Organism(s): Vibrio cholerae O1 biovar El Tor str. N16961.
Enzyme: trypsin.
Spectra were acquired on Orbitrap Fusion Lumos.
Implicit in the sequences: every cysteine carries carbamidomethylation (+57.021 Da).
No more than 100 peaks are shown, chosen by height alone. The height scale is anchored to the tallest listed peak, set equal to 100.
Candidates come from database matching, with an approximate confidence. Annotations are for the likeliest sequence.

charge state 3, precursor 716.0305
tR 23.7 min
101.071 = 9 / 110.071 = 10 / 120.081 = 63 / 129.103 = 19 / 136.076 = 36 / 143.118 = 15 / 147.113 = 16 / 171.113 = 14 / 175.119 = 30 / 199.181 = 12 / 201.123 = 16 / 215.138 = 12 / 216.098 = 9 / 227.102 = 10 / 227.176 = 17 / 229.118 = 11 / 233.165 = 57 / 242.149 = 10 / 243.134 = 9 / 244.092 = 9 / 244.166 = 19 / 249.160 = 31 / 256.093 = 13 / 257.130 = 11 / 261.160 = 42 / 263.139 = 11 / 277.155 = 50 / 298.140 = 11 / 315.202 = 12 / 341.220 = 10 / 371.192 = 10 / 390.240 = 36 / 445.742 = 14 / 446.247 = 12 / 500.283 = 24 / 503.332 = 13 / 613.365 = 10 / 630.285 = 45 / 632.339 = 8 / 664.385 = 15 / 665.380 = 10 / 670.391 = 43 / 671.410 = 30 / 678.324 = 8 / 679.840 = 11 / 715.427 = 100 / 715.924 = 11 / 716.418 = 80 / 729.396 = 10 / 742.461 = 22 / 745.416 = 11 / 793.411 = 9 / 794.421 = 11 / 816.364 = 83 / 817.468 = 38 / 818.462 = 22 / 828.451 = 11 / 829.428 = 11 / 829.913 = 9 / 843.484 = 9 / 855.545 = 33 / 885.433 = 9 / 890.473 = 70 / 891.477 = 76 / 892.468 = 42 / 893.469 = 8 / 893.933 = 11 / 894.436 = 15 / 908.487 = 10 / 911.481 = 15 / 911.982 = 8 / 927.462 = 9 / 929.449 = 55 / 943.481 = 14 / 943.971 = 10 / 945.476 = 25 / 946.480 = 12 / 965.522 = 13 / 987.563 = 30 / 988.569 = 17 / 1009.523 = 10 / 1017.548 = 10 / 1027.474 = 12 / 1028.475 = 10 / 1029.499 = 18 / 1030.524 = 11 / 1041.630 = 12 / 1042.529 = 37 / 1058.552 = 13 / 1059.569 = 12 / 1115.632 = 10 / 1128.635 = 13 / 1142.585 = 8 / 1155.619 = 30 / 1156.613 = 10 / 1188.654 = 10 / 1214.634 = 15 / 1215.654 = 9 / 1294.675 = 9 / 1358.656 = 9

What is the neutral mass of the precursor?
2145.070 Da, the result of (m/z minus 1.00728) times 3.

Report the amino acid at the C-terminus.
Arginine, i.e. R.

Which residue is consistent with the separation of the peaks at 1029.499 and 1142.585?
A residue mass of 113.084, that of leucine or isoleucine (L/I), matches the observed gap of 113.086.

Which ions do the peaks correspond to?
Imm-F at 120.081, a2 at 233.165, y7 at 892.468, b2 at 261.160, y1 at 175.119, y8 at 1029.499, y15++ 13C at 894.436, y16++ at 943.481, y8-CH4SO at 965.522, y14++ at 829.428, y11++ at 679.840, y15++ at 893.933, Imm-H at 110.071, y11-CH4SO at 1294.675, y15-NH3++ at 885.433, Imm-Q at 101.071, y11 at 1358.656, y5 at 678.324, y7 13C at 893.469, y9 at 1142.585

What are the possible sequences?
IFVEEAVSELHTLQDM(+15.99)IR
Chance of being right: 0.99